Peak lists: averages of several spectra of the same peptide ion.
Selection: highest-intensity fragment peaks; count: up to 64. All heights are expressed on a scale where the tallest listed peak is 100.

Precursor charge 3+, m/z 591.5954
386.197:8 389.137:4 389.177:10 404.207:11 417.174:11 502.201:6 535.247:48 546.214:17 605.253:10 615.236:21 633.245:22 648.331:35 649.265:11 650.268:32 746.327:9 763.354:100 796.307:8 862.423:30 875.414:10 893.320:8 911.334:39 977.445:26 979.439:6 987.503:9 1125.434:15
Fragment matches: 404.207 = y3 +EQK; 535.247 = y4 +M; 648.331 = y5 +I; 763.354 = y6 +D; 862.423 = y7 +V; 977.445 = y8 +D; 417.174 = b4; 546.214 = b5 +E; 633.245 = b6 +S; 796.307 = b7 +Y; 911.334 = b8 +D; 1125.434 = b10 +VD; 386.197 = y3-H2O; 746.327 = y6-NH3; 615.236 = b6-H2O; 893.320 = b8-H2O; 389.177 = a4; 605.253 = a6; 389.137 = int MEQ
Proposed peptides:
#1 MEGVESYDVDIMEQK, probability 99%
Elemental formula: C74H117N17O29S2
Bonds covered: 9 of 14

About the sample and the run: The material is from Zea mays. Peptide fragmentation: CID.